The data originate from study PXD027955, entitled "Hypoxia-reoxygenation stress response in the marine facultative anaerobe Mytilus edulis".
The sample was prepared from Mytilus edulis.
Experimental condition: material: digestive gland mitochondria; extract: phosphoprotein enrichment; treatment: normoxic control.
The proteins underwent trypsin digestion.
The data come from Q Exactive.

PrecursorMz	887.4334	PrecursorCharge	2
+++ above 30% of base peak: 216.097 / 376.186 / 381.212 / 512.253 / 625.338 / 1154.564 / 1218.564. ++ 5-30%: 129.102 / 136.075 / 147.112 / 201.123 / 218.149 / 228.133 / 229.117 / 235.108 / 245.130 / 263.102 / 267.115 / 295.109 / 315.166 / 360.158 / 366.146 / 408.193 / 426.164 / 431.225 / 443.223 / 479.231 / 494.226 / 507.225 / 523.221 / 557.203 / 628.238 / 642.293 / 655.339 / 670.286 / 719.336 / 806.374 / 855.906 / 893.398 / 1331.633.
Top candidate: TNVQLPDLSSPEAM(+15.99)QK
P(correct): 0.99
Not ruled out: nothing close
Calculated mass: 1772.8615 Da; Precursor error: -5.2 ppm; Share of listed intensity explained: 28%; Backbone bonds with an ion: 8 of 15; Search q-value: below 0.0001; Protein match: TOM20 (MEDL_34111, A0A8S3SK54); Location: 57-72; Taxon: Mytilus edulis; Precursor neutral mass: 1772.852 Da; Residues whose order the peaks leave open: T1-N2, P6-L8, P11-Q15
Annotation: 147.112 [y1 +K], 719.336 [y6], 806.374 [y7 +S], 893.398 [y8 +S], 1218.564 [y11 +PDL], 1331.633 [y12 +L], 216.097 [b2 +TN], 315.166 [b3 +V], 443.223 [b4 +Q], 129.102 [y1-18], 655.339 [y6-64], 1154.564 [y11-64]